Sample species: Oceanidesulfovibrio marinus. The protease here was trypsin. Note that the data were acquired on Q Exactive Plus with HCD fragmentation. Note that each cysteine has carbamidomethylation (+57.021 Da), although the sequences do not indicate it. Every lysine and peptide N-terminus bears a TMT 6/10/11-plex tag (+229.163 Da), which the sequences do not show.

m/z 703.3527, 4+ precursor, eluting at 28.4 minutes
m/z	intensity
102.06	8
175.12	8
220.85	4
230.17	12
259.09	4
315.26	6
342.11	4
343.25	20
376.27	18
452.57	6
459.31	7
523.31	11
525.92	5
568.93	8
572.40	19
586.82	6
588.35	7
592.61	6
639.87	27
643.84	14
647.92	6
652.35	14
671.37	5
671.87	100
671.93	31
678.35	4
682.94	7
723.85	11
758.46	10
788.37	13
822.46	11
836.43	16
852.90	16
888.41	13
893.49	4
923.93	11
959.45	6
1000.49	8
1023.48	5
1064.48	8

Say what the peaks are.
ion	m/z
y1	376.27
y2	523.31
y3	652.35
y5	822.46
y6	893.49
b8(2+)	586.82
b9(2+)	643.84
b10(2+)	723.85
b11(2+)	788.37
b12(2+)	852.90
b13(2+)	888.41
b14(2+)	923.93
b15(2+)	959.45
b17(2+)	1023.48
y2-CH4SO	459.31
y3-CH4SO	588.35
y5-CH4SO	758.46
imm E	102.06
whole tag	230.17

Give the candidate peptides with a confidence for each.
VRPNPTYDNCEEAAAAGLEM(ox)K
Certainty: 0.99